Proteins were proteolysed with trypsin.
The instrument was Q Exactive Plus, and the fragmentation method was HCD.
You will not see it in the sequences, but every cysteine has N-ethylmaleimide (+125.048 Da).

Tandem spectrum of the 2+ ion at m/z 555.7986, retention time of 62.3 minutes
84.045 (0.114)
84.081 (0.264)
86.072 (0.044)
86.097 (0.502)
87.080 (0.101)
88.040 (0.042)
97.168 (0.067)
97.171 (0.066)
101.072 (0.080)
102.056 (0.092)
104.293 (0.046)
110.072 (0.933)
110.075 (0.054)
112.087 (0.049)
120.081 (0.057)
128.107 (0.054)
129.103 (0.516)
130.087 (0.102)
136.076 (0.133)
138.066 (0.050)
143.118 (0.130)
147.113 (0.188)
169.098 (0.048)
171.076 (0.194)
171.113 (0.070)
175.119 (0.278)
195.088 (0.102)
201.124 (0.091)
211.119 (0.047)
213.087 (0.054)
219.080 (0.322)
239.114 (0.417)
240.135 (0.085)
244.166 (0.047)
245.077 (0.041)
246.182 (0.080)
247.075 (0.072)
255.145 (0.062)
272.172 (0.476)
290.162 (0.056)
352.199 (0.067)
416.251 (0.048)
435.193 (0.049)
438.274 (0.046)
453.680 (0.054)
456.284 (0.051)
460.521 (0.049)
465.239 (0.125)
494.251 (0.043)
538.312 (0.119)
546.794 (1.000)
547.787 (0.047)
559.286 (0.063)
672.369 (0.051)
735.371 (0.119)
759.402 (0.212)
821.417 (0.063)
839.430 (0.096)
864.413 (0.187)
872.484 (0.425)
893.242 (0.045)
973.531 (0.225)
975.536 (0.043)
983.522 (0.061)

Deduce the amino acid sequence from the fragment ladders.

Precursor m/z 555.7986 at 2+ works out to 1109.583 Da neutral mass.

y series from the C-terminal end, starting value H2O + H+ (19.018):
y1 175.119: +156.101 = R
y2 272.172: +97.053 = P
y 559.286: +287.114 = a gap (could be T + W, in either order)
y 672.369: +113.083 = L/I
y 759.402: +87.033 = S
y 872.484: +113.082 = L/I
y 973.531: +101.047 = T
Delta (MH+ - last y): 137.06 = H

b ions read from the N-terminal end; the starting point is a proton (1.007):
b2 239.114: +238.107 = a gap (could be H + T, in either order)
b3 352.199: +113.085 = L/I
b 839.430: +487.231 = a gap that this step does not resolve
From: last b ion; to: whole peptide (MH+ - H2O); difference: 253.15 = a gap (could be P + R, in either order)

Together the steps give HTLSL{287.114}PR, with each open stretch written as its mass. Read L as L or I.

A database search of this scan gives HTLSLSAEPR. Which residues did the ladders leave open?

287.114: SAE, 287.112 by calculation
Total: 1109.583 Da calculated, 1109.583 Da from the precursor.

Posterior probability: 99%
Marked peaks: [(84.045, "Imm-E-H2O"), (86.097, "Imm-L/I"), (102.056, "Imm-E"), (110.072, "Imm-H"), (112.087, "Imm-R-NH3"), (175.119, "y1+"), (201.124, "LS internal"), (211.119, "a2+"), (239.114, "b2+"), (255.145, "y2-NH3+"), (272.172, "y2+"), (352.199, "b3+"), (546.794, "parent-H2O++"), (559.286, "y5+"), (672.369, "y6+"), (759.402, "y7+"), (821.417, "b8-H2O+"), (839.430, "b8+"), (872.484, "y8+"), (973.531, "y9+")]